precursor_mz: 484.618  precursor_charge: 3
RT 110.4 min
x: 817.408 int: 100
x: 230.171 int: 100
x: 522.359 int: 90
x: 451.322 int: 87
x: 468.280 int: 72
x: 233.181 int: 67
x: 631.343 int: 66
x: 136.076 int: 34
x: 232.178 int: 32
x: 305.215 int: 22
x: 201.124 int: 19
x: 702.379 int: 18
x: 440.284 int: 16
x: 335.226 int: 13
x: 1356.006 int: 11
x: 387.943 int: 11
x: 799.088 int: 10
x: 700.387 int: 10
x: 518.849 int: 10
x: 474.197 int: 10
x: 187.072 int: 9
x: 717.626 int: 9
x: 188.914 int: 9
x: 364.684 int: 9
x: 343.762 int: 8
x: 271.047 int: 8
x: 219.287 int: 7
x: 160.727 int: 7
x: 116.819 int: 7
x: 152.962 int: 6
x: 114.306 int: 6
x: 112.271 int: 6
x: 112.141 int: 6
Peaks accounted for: y1+ (451.322) | y2+ (522.359) | b1+ (468.280) | b2+ (631.343) | b3+ (702.379) | b4+ (817.408) | a1+ (440.284) | int. AD (187.072) | Imm-Y (136.076) | whole tag (305.215)
Top hit: (tmtpro)-YYADIAK(tmtpro)
ID confidence: 99%
Elemental formula: C56[13C]14H108N10[15N]4O18; Monoisotopic mass: 1450.8317 Da; Share of listed intensity explained: 58%; Backbone bonds with an ion: 6 of 6; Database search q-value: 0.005

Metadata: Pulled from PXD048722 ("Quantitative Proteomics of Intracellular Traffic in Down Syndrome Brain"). Sample from Mus musculus. Cortex synaptic (Triton-insoluble) fraction; urea/thiourea extraction, barocycler trypsin digestion, TMTpro 16plex labelling, high-pH reversed-phase fractionation with concatenation; nanoLC C18 on Orbitrap Eclipse with FAIMS (CV -45/-60/-75), HCD MS2. Recorded for this sample: strain: Ts65Dn x B6C3F1 offspring; material: cerebral cortex synaptic fraction; extract: Triton-insoluble synaptic fraction. Enzymatic digestion was performed using trypsin.